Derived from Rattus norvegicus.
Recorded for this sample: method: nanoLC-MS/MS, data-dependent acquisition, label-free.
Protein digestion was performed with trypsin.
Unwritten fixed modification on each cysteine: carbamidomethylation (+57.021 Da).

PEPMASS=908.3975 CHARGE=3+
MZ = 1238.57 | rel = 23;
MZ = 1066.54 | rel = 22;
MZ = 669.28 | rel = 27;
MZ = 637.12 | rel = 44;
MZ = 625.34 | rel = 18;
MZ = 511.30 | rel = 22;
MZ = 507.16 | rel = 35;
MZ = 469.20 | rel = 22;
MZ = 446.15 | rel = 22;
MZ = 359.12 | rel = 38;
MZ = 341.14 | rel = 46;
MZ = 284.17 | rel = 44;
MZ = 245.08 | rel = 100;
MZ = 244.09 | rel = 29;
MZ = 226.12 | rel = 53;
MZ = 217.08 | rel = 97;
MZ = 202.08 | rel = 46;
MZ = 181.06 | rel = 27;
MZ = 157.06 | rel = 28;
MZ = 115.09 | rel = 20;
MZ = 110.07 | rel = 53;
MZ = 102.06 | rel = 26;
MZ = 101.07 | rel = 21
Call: DENSPQDQEALEEGDANQQNGGIHK, 90%
Mods: none
Theoretical neutral mass: 2722.1703 Da
Precursor error: +0.1 ppm
Backbone bonds with an ion: 7 of 24
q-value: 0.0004
Source protein: Lipoprotein(a) like 2, pseudogene (Lpal2, D3ZVB6)
Precursor neutral mass: 2722.171 Da
Stretches of unproven order: D1-E2, P5-D15, A16-Q19, G21-I23, H24-K25
Fragment matches: 101.07 -> imm Q; 102.06 -> imm E; 110.07 -> imm H; 202.08 -> internal NS; 217.08 -> a2; 226.12 -> internal PQ; 244.09 -> internal EN; 245.08 -> b2; 284.17 -> y2; 341.14 -> internal PQD; 359.12 -> b3; 446.15 -> b4; 469.20 -> internal PQDQ; 511.30 -> y5; 625.34 -> y6; 669.28 -> internal PQDQEA; 1066.54 -> y10